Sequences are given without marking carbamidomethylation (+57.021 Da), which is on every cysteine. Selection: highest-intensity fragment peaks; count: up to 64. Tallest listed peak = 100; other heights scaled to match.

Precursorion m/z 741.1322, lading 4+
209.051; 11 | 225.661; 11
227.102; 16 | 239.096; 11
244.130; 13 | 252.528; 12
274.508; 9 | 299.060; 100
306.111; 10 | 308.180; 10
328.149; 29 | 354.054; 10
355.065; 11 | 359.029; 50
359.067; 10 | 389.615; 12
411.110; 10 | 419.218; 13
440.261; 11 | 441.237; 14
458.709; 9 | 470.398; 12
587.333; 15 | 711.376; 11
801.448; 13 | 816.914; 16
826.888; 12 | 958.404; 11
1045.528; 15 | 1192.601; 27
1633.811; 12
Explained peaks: 1192.601 [y10], 816.914 [y14++], 587.333 [y5], 1045.528 [y9], 440.261 [y4]
First choice: SKGPFVALNCAAIPETLFESELFGHVK (prob. 0.60); alternatively another sequence or form (prob. 0.40)

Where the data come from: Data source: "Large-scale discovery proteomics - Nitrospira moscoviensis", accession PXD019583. The specimen is from Nitrospira moscoviensis. Experimental condition: run type: fraction series; strain: M-1; genome: NZ_CP011801.1; material: cells; medium: NOB mineral salts medium with nitrite; setting: membrane bioreactor, steady state; extract: soluble protein fraction, high pH reversed-phase fractionated; fraction: high pH fraction 7. Proteolytic enzyme: trypsin. Instrument for these spectra: Q Exactive.